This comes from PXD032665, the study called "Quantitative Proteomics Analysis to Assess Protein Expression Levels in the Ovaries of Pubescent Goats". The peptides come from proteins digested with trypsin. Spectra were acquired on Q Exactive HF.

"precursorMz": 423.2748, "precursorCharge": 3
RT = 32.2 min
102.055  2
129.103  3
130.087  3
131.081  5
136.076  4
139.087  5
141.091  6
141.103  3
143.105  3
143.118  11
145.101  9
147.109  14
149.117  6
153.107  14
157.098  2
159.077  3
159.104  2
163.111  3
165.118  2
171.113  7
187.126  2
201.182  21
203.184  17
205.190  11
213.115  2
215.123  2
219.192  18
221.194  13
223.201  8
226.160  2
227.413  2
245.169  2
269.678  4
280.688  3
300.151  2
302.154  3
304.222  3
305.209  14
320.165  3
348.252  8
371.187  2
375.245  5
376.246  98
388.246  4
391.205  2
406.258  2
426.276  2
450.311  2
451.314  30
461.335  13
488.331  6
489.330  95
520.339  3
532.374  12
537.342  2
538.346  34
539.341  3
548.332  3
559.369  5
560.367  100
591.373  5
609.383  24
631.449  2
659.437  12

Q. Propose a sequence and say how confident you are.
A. [iTRAQ8plex]-ALAVASK[iTRAQ8plex]
Confidence: 0.99
Lower-ranked matches: none in contention

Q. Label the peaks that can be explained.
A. 451.314 (y1+) | 226.160 (y1++) | 538.346 (y2+) | 269.678 (y2++) | 609.383 (y3+) | 376.246 (b1+) | 489.330 (b2+) | 560.367 (b3+) | 659.437 (b4+) | 520.339 (y2-H2O+) | 591.373 (y3-H2O+) | 348.252 (a1+) | 461.335 (a2+) | 532.374 (a3+) | 131.081 (int AS-CO) | 143.118 (int AV-CO) | 159.077 (int AS) | 171.113 (int AV) | 305.209 (cleaved tag)

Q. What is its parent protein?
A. Immunoglobulin G-binding protein G (spg, P06654, Streptococcus sp.), residues 438 to 444 (not unique: other genes encoding it, 6).

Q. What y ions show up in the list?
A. y1, y2 and y3.

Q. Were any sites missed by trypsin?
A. It has none.

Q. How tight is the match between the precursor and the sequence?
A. Referenced to the computed m/z of 423.2780, the error is -7.5 ppm.